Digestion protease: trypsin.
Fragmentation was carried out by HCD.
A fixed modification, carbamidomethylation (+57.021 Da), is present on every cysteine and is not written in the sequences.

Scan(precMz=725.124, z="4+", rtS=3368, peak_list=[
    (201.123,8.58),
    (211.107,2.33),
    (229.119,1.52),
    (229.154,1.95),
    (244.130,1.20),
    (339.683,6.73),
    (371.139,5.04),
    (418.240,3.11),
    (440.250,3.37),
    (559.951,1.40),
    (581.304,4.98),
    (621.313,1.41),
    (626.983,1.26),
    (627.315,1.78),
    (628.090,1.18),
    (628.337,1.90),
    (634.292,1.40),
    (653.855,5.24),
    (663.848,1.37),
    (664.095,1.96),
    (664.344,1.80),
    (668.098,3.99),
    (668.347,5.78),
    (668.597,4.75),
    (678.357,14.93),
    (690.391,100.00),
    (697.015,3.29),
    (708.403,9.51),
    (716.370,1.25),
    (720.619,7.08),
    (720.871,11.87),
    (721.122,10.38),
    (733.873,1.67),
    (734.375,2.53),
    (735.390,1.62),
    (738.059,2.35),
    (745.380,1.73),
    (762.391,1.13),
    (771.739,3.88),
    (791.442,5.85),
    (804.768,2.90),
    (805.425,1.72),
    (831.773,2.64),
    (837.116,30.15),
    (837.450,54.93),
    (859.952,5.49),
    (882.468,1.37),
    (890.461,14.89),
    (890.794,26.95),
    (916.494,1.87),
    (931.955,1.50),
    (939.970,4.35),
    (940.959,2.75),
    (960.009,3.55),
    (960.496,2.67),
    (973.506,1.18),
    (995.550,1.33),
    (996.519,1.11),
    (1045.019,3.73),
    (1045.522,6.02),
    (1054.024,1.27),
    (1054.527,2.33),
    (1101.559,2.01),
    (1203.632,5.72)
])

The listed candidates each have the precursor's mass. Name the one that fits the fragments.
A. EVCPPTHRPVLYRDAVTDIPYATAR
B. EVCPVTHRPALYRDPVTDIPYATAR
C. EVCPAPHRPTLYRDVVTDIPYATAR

Answer: B (EVCPVTHRPALYRDPVTDIPYATAR). Totals of matched b and y ions: 11 for A, 15 for B and 11 for C.

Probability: 0.99
Fragment annotation: 837.450 y22+++ isotope, 837.116 y22+++, 890.794 y23+++ isotope, 678.357 y6, 890.461 y23+++, 720.871 precursor-NH3++++, 721.122 precursor-NH3++++ isotope, 201.123 a2, 720.619 precursor-H2O++++, 339.683 y6++, 1045.522 b18-NH3++, 791.442 y7, 668.347 y23++++ isotope, 1203.632 y11, 371.139 b3-H2O, 581.304 y5, 668.597 y23++++ 2nd isotope, 668.098 y23++++, 771.739 y20+++, 1045.019 b18-H2O++, 960.009 y17++, 418.240 y4, 804.768 y21+++, 738.059 y19+++, 1054.527 b18++ isotope, 211.107 b2-H2O, 1101.559 b19-H2O++, 628.337 y22++++ isotope, 229.119 b2, 1054.024 b18++, 716.370 internal-PALYRD, 244.130 internal-ATA, 628.090 y22++++, 996.519 b17++